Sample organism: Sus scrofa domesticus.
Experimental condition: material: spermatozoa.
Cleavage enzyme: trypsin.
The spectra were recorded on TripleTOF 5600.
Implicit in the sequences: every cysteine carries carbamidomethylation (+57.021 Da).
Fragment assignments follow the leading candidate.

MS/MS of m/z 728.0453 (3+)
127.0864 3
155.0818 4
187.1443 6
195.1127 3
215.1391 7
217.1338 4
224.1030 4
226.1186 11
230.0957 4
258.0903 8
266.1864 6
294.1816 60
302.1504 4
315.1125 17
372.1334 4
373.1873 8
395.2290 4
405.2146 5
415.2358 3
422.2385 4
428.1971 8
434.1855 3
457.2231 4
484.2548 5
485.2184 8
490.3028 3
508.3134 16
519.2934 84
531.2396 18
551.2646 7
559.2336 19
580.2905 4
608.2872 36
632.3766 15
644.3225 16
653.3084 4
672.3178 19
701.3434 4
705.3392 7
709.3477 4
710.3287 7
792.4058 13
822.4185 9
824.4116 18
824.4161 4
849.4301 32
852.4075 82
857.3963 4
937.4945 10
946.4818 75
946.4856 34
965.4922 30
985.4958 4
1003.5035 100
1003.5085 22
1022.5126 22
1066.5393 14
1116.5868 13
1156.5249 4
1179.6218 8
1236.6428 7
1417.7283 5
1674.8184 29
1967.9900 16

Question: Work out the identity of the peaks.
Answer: 127.09 GP-CO internal, 155.08 GP internal, 187.14 a2, 195.11 PP internal, 215.14 b2, 226.12 PQ internal, 230.10 PC-CO internal, 258.09 PC internal, 294.18 y2, 302.15 GPF internal, 315.11 PCG internal, 372.13 GPGC internal, 373.19 PQF internal, 395.23 TPPV internal, 405.21 y3-NH3, 415.24 GPFI internal, 422.24 y3, 428.20 PGCL internal, 490.30 b5-H2O, 508.31 b5, 519.29 y4, 551.26 PPVPC internal, 559.23 PCGPF internal, 608.29 PPVPCG internal, 632.38 y5, 653.31 PGCLPQ internal, 672.32 PCGPFI internal, 792.41 y6, 822.42 b8, 849.43 y7, 946.48 y8, 1003.50 y9, 1066.54 b10, 1116.59 y10, 1179.62 b11, 1236.64 b12, 1417.73 y13, 1674.82 y15, 1967.99 y18

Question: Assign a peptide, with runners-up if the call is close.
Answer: ITPPVPCGPFIGPGCLPQFK
Confidence: 0.99

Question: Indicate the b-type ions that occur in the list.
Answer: b2, b5, b8, b10, b11 and b12.

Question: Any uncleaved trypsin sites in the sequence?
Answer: No, none.

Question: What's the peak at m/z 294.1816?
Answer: mz=294.1816; ion=y2; description=the last 2 residues (FK), charge 1+